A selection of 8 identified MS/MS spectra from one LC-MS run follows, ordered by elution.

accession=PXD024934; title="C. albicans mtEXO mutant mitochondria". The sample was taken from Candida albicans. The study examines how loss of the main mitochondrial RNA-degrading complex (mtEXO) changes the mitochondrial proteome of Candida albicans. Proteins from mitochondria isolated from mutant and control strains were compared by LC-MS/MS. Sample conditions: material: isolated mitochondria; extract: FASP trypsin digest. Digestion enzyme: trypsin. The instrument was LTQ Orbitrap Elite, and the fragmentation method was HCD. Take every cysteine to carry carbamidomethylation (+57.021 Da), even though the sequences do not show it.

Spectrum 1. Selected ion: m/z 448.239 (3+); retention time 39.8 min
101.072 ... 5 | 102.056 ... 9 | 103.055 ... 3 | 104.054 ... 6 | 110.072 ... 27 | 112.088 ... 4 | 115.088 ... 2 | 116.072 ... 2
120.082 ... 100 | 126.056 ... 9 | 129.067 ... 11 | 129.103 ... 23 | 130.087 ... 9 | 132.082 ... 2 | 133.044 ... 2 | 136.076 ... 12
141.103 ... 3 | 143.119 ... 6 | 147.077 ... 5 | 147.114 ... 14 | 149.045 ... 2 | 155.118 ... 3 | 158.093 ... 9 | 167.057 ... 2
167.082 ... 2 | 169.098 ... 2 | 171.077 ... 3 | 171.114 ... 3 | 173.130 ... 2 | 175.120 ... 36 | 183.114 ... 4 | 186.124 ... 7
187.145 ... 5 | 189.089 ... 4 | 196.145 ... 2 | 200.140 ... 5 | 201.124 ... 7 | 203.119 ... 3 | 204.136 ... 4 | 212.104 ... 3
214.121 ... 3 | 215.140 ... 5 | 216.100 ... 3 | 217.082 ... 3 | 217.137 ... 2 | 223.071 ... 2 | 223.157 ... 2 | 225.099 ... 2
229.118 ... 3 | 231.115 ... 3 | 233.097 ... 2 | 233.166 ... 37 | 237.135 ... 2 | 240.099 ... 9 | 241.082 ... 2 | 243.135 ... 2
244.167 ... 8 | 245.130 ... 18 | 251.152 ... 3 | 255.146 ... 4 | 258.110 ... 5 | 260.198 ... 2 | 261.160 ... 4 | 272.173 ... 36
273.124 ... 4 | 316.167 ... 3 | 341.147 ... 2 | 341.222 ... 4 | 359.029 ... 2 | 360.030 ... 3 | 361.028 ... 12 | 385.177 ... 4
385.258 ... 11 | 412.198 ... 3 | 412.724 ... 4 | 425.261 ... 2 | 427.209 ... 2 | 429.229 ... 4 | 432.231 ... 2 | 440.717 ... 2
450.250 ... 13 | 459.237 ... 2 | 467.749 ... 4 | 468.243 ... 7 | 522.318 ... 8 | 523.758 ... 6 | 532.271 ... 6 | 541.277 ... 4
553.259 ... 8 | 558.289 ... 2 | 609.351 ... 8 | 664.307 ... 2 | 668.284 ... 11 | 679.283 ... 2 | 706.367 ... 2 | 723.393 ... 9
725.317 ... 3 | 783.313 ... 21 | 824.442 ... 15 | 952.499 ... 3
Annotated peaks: 175.120 is y1 +R, 272.173 is y2 +P, 385.258 is y3 +L, 522.318 is y4 +H, 609.351 is y5 +S, 723.393 is y6 +N, 824.442 is y7 +T, 412.724 is y7 2+, 952.499 is y8 +Q, 541.277 is y9 2+ +E, 261.160 is b2 +FI, 158.093 is y1-NH3, 255.146 is y2-NH3, 706.367 is y6-NH3, 467.749 is y8-H2O 2+, 468.243 is y8-NH3 2+, 532.271 is y9-H2O 2+, 233.166 is a2, 215.140 is int IE-CO, 216.100 is int TN, 223.157 is int HL-CO, 225.099 is int SH, 240.099 is int EQ-H2O, 243.135 is int IE, 251.152 is int HL, 258.110 is int EQ, 101.072 is Imm-Q, 102.056 is Imm-E, 110.072 is Imm-H, 112.088 is Imm-R-NH3, 120.082 is Imm-F
Peptide call: FIEQTNSHLPR picked at isotope +1 (confidence 0.99)
Intensity explained: 53% | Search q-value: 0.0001 | Order not shown by the fragments: F1-I2

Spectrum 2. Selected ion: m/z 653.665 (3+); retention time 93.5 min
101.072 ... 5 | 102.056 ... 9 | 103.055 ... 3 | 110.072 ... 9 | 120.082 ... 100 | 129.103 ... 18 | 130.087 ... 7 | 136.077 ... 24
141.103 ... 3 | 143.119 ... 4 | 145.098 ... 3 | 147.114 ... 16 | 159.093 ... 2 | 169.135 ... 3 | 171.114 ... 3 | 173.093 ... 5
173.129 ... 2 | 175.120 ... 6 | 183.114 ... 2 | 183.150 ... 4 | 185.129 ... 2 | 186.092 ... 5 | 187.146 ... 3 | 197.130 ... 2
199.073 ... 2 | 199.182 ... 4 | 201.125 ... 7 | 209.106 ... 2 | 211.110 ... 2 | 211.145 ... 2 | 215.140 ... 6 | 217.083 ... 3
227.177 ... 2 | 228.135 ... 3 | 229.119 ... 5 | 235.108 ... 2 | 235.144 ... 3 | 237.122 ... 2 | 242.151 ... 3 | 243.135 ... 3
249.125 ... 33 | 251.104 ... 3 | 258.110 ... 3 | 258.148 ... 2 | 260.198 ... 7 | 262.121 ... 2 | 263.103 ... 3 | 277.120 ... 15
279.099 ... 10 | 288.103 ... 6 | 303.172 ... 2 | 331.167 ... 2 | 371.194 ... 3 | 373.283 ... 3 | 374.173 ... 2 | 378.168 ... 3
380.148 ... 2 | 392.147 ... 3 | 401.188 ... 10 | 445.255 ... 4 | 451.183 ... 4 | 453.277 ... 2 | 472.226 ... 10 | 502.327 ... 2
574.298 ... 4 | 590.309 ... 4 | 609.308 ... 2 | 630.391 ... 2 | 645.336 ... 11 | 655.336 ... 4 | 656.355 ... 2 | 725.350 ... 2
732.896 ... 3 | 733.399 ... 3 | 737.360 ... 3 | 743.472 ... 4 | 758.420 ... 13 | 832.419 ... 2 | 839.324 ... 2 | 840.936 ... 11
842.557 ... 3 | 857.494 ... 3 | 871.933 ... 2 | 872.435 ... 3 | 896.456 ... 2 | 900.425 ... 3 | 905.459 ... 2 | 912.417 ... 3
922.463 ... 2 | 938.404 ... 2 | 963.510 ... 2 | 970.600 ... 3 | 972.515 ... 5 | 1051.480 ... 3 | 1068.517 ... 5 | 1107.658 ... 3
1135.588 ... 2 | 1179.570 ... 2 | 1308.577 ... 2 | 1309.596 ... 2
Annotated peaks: 147.114 is y1 +K, 260.198 is y2 +L, 373.283 is y3 +L, 187.146 is y3 2+, 502.327 is y4 +E, 630.391 is y5 +Q, 743.472 is y6 +I, 970.600 is y8 +QV, 1107.658 is y9 +H, 732.896 is y12 2+ +NNE, 840.936 is y14 2+ +SE, 905.459 is y15 2+ +E, 277.120 is b2 +FE, 129.103 is y1-H2O, 130.087 is y1-NH3, 832.419 is y14-NH3 2+, 896.456 is y15-H2O 2+, 1309.596 is b11-H2O, 249.125 is a2, 199.073 is int ES-H2O, 199.182 is int LL-CO, 215.140 is int EL-CO, 217.083 is int ES, 227.177 is int LL, 228.135 is int QV, 242.151 is int IQ, 243.135 is int EL, 258.110 is int QE, 371.194 is int IQE, 101.072 is Imm-Q, 102.056 is Imm-E, 110.072 is Imm-H, 120.082 is Imm-F, 733.399 is y12 2+ M+1
Peptide call: FESENNEHQVIQELLK picked at isotope +2 (confidence 0.99)
Intensity explained: 53% | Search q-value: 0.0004 | Order not shown by the fragments: S3-E4, N5-E7, Q9-V10

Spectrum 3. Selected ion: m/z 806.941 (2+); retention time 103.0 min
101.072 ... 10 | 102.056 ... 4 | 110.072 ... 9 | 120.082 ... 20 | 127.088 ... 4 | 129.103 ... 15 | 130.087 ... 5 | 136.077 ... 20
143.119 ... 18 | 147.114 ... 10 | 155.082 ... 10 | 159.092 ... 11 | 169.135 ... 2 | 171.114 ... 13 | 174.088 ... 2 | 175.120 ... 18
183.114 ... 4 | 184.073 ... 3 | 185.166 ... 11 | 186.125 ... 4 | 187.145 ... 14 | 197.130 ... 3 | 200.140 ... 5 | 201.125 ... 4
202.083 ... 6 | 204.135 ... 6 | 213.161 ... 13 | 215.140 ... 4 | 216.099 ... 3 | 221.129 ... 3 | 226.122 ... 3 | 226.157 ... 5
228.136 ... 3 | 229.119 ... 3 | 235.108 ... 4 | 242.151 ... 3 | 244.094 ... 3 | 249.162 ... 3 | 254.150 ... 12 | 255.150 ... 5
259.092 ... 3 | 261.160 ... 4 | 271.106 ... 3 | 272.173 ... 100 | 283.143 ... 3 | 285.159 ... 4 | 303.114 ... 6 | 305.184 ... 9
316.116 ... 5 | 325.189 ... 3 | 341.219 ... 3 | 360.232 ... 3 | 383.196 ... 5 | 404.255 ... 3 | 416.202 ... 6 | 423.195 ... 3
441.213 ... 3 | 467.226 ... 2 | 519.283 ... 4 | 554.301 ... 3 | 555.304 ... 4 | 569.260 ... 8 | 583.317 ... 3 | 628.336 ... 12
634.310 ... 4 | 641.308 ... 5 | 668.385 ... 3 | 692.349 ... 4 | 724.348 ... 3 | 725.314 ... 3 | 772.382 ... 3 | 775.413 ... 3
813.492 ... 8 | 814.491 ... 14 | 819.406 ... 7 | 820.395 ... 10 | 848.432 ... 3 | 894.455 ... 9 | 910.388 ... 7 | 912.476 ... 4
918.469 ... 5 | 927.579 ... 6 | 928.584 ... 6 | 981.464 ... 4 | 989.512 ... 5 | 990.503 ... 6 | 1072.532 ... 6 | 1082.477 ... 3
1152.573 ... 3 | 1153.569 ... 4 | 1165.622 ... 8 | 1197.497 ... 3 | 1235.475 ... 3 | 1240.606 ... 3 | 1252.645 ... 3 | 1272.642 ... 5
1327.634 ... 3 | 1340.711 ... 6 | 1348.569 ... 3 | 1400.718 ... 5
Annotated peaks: 175.120 is y1 +R, 272.173 is y2 +P, 628.336 is y5 +LQD, 775.413 is y6 +F, 912.476 is y7 +H, 1165.622 is y10 +PGV, 583.317 is y10 2+, 1252.645 is y11 +S, 213.161 is b2 +VL, 360.232 is b3 +F, 1340.711 is b12, 255.150 is y2-NH3, 894.455 is y7-H2O, 185.166 is a2, 254.150 is int PGV, 101.072 is Imm-Q, 110.072 is Imm-H, 120.082 is Imm-F
Peptide call: VLFSPGVHFLQDPR picked at isotope +1 (confidence 0.99)
Intensity explained: 37% | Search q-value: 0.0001 | Order not shown by the fragments: V1-L2, P5-V7, L10-D12

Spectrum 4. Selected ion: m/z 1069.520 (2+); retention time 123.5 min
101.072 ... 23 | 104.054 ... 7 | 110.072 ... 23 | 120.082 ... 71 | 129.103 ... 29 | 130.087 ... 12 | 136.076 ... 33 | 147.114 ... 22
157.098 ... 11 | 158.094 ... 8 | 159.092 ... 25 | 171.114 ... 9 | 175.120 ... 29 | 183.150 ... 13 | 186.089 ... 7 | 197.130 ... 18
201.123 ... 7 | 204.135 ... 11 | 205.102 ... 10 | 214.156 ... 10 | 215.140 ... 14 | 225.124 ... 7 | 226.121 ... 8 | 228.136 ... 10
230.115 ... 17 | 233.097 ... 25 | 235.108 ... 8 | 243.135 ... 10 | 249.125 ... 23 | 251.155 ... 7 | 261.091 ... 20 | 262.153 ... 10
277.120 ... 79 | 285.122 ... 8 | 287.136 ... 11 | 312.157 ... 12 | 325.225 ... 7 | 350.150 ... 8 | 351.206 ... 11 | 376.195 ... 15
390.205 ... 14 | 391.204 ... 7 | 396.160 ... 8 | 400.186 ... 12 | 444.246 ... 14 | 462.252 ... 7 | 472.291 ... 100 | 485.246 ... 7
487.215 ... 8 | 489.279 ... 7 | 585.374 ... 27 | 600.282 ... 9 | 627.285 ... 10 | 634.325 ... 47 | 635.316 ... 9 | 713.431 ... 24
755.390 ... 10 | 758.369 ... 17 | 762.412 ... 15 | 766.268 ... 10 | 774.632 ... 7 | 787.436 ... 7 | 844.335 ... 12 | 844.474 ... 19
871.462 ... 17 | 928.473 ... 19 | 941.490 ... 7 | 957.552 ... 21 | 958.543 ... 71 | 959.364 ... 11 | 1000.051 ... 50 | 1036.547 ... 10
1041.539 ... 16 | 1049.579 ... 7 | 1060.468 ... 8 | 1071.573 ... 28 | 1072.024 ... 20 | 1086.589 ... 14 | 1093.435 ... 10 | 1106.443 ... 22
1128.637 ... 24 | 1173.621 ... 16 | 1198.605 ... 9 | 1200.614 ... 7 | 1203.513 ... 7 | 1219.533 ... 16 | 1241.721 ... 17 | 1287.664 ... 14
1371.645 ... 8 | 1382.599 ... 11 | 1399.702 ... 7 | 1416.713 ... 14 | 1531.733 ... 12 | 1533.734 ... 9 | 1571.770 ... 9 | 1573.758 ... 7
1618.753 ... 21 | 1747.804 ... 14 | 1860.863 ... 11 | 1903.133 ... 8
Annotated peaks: 175.120 is y1 +R, 262.153 is y2 +S, 472.291 is y4 +PI, 585.374 is y5 +L, 713.431 is y6 +Q, 844.474 is y7 +M, 957.552 is y8 +L, 1086.589 is y9 +E, 1173.621 is y10 +S, 1287.664 is y11 +N, 1416.713 is y12 +E, 1531.733 is y13 +D, 1618.753 is y14 +S, 1747.804 is y15 +E, 277.120 is b2 +FE, 390.205 is b3 +I, 158.094 is y1-NH3, 1399.702 is y12-NH3, 249.125 is a2, 101.072 is Imm-Q, 104.054 is Imm-M, 120.082 is Imm-F
Peptide call: FEIESDENSELMQLPISR picked at isotope +1 (confidence 0.99)
Intensity explained: 34% | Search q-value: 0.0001 | Order not shown by the fragments: F1-E2, P15-I16

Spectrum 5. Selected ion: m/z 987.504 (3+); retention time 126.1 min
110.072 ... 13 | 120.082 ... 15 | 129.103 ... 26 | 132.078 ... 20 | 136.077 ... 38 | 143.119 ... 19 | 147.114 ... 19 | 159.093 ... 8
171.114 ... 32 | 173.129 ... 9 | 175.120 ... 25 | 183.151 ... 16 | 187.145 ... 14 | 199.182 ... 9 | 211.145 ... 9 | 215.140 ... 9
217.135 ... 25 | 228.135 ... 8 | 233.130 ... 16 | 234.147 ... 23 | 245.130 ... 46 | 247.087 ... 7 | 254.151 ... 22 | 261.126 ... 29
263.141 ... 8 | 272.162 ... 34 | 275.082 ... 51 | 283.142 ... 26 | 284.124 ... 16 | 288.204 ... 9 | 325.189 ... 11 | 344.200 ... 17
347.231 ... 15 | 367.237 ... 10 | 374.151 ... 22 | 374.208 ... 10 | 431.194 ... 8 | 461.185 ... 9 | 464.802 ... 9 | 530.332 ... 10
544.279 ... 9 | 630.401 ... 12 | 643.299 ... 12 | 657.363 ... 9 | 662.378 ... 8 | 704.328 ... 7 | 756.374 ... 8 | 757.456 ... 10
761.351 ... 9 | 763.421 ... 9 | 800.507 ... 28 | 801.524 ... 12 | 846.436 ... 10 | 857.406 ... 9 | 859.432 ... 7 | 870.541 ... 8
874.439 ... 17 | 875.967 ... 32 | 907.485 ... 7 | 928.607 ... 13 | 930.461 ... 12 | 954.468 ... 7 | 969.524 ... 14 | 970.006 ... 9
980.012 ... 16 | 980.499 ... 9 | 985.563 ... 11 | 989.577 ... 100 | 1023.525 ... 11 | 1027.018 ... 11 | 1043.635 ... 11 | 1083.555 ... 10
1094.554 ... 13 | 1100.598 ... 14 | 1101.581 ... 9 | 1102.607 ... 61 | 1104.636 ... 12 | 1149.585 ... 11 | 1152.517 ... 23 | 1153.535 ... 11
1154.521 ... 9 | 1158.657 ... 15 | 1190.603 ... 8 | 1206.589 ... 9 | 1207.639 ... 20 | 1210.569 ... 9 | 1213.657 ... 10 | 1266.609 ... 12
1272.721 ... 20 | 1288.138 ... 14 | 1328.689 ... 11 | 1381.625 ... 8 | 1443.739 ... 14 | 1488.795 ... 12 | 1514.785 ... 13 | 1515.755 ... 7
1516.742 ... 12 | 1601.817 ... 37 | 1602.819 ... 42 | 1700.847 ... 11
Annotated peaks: 175.120 is y1 +R, 288.204 is y2 +I, 630.401 is y5 +QLT, 800.507 is y7 +GL, 928.607 is y8 +K, 464.802 is y8 2+, 1043.635 is y9 +D, 1158.657 is y10 +D, 969.524 is y17 2+, 1027.018 is y18 2+ +D, 1083.555 is y19 2+ +I, 1206.589 is y21 2+ +DM, 1288.138 is y22 2+ +Y, 171.114 is b2 +VA, 272.162 is b3 +T, 254.151 is b3-H2O, 367.237 is b4-H2O, 143.119 is a2, 110.072 is Imm-H, 136.077 is Imm-Y
Peptide call: VATLYDMIDHQDATNLDDKGLQLTIR picked at isotope +1 (confidence 0.99)
Intensity explained: 21% | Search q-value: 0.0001 | Order not shown by the fragments: V1-A2, D6-M7, H10-L16, G20-L21, Q22-T24

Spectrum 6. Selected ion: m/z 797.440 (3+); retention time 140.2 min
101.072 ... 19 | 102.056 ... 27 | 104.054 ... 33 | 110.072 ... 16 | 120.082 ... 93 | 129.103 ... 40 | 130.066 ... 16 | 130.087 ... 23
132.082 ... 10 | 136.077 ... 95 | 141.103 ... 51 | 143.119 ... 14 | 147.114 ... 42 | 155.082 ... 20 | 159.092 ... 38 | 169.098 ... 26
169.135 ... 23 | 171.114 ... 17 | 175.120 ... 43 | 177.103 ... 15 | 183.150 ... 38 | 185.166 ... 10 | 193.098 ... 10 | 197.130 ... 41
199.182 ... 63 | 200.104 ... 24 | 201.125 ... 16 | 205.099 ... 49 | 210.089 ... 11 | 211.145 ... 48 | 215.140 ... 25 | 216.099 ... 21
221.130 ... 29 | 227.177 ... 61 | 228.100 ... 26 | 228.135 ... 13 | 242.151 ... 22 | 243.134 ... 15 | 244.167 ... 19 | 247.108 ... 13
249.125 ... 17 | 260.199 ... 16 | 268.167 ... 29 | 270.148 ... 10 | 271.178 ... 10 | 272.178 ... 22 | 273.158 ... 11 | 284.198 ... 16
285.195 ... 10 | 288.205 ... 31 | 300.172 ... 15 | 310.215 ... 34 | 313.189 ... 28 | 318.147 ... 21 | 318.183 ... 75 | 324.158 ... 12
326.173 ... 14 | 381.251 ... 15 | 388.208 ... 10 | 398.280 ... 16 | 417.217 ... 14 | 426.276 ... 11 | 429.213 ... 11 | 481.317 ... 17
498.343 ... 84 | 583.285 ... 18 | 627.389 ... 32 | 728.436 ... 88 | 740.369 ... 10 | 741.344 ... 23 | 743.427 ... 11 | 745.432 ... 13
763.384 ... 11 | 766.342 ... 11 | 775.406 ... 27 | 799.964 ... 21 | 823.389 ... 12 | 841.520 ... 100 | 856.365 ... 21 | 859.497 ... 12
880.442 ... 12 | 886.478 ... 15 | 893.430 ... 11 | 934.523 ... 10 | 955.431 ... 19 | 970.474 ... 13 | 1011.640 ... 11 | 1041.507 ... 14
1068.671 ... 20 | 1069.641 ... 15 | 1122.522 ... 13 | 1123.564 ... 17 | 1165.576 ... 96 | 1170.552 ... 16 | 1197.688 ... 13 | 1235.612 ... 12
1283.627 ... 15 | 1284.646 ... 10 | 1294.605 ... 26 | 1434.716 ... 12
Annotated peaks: 175.120 is y1 +R, 288.205 is y2 +I, 498.343 is y4 +PL, 627.389 is y5 +E, 728.436 is y6 +T, 841.520 is y7 +L, 1197.688 is y11, 227.177 is b2 +LL, 284.198 is b3 +G, 426.276 is b5 +AA, 271.178 is y2-NH3, 481.317 is y4-NH3, 199.182 is a2, 398.280 is a5, 200.104 is int GAA, 228.135 is int GGI, 242.151 is int LGA, 313.189 is int LGAA, 318.147 is int PGY, 417.217 is int PGYV, 102.056 is Imm-E, 136.077 is Imm-Y
Peptide call: LLGAAPGYVGYEEGGILTEPLIR picked at isotope +2 (confidence 0.99)
Intensity explained: 33% | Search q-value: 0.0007 | Order not shown by the fragments: P6-E12, E13-I16, P20-L21

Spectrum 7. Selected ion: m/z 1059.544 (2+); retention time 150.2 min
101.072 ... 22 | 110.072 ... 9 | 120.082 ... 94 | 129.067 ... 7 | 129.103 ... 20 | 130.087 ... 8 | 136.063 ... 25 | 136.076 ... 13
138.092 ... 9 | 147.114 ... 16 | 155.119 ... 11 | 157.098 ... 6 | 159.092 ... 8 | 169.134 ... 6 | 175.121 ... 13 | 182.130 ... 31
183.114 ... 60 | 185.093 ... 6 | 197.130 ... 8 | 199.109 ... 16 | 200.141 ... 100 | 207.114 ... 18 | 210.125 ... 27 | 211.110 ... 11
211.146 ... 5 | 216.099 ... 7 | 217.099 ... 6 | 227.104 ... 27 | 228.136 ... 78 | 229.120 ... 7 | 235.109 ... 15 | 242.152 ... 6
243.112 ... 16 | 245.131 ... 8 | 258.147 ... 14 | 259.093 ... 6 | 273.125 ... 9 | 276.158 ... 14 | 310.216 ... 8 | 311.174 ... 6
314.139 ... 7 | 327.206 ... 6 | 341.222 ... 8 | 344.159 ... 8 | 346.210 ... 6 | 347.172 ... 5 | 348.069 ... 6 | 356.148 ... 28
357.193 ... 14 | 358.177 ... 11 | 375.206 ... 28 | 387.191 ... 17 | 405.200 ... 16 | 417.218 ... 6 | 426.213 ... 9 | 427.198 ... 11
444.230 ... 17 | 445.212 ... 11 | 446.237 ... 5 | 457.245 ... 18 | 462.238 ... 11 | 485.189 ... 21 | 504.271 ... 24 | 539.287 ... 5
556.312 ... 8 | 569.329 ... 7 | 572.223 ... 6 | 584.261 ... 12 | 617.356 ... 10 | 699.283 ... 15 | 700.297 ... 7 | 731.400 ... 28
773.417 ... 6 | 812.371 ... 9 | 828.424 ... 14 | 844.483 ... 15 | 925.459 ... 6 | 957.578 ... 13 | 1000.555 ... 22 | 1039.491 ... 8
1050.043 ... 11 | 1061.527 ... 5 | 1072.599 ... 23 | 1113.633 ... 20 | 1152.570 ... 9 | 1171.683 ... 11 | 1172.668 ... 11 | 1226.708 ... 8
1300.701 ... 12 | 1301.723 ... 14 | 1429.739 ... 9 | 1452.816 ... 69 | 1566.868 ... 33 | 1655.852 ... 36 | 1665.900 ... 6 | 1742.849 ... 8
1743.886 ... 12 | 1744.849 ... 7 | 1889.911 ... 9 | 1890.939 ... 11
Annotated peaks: 147.114 is y1 +K, 276.158 is y2 +E, 405.200 is y3 +E, 504.271 is y4 +V, 617.356 is y5 +I, 731.400 is y6 +N, 844.483 is y7 +L, 957.578 is y8 +L, 1072.599 is y9 +D, 1300.701 is y11 +EV, 1429.739 is y12 +E, 1655.852 is y14 +PE, 828.424 is y14 2+, 228.136 is b2 +QV, 375.206 is b3 +F, 462.238 is b4 +S, 129.103 is y1-H2O, 130.087 is y1-NH3, 258.147 is y2-H2O, 387.191 is y3-H2O, 210.125 is b2-H2O, 211.110 is b2-NH3, 357.193 is b3-H2O, 358.177 is b3-NH3, 444.230 is b4-H2O, 445.212 is b4-NH3, 101.072 is a1, 200.141 is a2, 1050.043 is precursor-H2O 2+, 157.098 is int SP-CO, 185.093 is int SP, 199.109 is int PE-CO, 207.114 is int FS-CO, 217.099 is int FS-H2O, 227.104 is int PE, 229.120 is int EV, 235.109 is int FS, 259.093 is int EE, 314.139 is int SPE, 327.206 is int NIV, 341.222 is int LLN, 356.148 is int PEE, 485.189 is int PEEE, 584.261 is int PEEEV, 120.082 is Imm-F
Peptide call: QVFSPEEEVDLLNIVEEK picked at isotope +1 (confidence 0.99)
Intensity explained: 57% | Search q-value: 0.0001 | Order not shown by the fragments: Q1-V2, P5-E6, E8-V9

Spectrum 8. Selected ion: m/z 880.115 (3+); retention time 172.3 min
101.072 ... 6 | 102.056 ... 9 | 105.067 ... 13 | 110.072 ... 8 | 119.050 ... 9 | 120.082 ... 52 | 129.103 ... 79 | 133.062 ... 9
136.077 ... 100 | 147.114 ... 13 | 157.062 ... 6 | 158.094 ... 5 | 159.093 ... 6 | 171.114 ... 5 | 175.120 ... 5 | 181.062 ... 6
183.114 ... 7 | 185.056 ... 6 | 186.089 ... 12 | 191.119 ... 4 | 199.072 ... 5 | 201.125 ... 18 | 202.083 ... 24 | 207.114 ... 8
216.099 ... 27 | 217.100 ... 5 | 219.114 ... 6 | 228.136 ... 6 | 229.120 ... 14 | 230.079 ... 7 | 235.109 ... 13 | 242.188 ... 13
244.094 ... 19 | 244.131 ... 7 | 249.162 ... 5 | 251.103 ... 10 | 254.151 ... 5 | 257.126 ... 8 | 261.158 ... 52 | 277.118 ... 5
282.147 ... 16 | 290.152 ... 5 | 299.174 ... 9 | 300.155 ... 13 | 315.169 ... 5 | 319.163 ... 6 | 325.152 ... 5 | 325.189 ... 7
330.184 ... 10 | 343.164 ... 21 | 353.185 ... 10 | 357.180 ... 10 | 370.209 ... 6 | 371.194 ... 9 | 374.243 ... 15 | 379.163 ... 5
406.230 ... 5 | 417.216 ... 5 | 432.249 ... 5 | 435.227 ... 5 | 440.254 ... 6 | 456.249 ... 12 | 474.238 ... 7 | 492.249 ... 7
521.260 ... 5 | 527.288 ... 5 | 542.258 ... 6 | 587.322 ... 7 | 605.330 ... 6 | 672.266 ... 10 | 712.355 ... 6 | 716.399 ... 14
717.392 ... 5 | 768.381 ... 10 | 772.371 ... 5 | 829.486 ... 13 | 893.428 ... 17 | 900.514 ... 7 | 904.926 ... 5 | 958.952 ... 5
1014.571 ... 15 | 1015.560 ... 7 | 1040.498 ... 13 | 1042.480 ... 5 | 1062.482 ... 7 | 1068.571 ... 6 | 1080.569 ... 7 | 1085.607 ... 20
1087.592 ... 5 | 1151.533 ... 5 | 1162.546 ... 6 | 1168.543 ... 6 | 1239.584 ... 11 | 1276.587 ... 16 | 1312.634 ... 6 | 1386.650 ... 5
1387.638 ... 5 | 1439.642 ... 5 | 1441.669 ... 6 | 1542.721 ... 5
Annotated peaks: 133.062 is y1 +N, 261.158 is y2 +K, 374.243 is y3 +I, 716.399 is y6 +NEV, 829.486 is y7 +I, 900.514 is y8 +A, 1014.571 is y9 +N, 1085.607 is y10 +A, 235.109 is b2 +FS, 435.227 is b4 +IS, 492.249 is b5 +G, 605.330 is b6 +I, 1062.482 is b10, 1276.587 is b12 +VD, 1439.642 is b13 +Y, 244.131 is y2-NH3, 1068.571 is y10-NH3, 217.100 is b2-H2O, 330.184 is b3-H2O, 417.216 is b4-H2O, 474.238 is b5-H2O, 587.322 is b6-H2O, 207.114 is a2, 257.126 is int ANA, 299.174 is int LAN, 343.164 is int IND, 357.180 is int INE, 370.209 is int LANA, 456.249 is int INEV, 102.056 is Imm-E, 120.082 is Imm-F, 136.077 is Imm-Y
Peptide call: FSISGINDNNVDYLANAINEVIKN picked at isotope +1 (confidence 0.99)
Intensity explained: 44% | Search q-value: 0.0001 | Order not shown by the fragments: F1-S2, I3-S4, N7-N10, V11-D12, N19-V21